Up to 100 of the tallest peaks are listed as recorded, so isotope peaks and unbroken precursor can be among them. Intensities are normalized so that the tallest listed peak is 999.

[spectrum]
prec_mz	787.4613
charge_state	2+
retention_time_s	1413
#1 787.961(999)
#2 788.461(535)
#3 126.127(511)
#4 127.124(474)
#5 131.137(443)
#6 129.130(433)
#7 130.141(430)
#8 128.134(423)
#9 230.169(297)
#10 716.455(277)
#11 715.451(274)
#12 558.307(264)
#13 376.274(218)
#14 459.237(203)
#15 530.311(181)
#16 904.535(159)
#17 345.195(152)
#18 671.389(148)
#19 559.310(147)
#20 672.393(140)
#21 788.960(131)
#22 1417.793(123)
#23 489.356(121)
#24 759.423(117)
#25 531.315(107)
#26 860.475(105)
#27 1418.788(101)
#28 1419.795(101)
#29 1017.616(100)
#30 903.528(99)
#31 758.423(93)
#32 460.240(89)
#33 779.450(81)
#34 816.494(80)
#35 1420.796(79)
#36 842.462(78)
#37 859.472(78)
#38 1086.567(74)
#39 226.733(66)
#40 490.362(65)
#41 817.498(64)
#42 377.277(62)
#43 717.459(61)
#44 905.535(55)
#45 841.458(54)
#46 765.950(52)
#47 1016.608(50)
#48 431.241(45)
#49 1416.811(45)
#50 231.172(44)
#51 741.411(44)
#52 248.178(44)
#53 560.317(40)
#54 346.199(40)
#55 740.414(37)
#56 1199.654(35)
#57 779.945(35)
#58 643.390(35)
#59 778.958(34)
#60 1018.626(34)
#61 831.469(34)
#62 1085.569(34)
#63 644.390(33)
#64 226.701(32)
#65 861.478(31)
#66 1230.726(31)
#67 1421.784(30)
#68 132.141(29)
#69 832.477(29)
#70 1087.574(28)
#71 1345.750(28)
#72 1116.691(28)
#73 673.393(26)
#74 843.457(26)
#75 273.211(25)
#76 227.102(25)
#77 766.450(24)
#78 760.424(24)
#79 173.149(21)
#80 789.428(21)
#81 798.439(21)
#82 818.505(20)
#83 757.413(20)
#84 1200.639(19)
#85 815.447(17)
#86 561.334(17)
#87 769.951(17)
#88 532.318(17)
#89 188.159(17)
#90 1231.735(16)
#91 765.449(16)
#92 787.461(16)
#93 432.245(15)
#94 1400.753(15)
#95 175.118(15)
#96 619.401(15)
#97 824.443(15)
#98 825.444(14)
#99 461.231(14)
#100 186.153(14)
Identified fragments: y1 +K(tmt) 376.274; y2 +I 489.356; y4 +PE 715.451; y5 +T 816.494; y6 +S 903.528; y7 +I 1016.608; b1 +(tmt)-D 345.195; b2 +N 459.237; b3 +V 558.307; b4 +I 671.389; b5 +S 758.423; b6 +T 859.472; b8 +PE 1085.569; b5-H2O 740.414; b6-H2O 841.458; a2 431.241; a3 530.311; a4 643.390; a6 831.469; p++ 787.461; int. PE 227.102; whole tag 230.169; reporter 126.127; reporter 127.124; reporter 128.134; reporter 129.130; reporter 130.141; reporter 131.137; reporter isotope 132.141; whole tag isotope 231.172; b1 isotope 346.199; y1 isotope 377.277; a2 isotope 432.245; b2 isotope 460.240; y2 isotope 490.362; a3 isotope 531.315; a3 2nd isotope 532.318; b3 isotope 559.310; b3 2nd isotope 560.317; y5 isotope 817.498; y5 2nd isotope 818.505; a6 isotope 832.477
Sequence: (tmt)-DNVISTPEIK(tmt) 99%
Calculated mass: 1572.9129 Da
Precursor error: -3.1 ppm
Explained intensity: 58%
Backbone bonds with an ion: 8 of 9
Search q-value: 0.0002
Stretches of unproven order: P7-E8

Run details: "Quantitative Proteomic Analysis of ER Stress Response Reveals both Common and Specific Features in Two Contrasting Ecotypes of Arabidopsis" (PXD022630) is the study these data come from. Derived from Arabidopsis thaliana. The sample: material: whole seedlings. Protease for the digest: trypsin. The peptide ions were fragmented by HCD; the mass spectrometer was Q Exactive.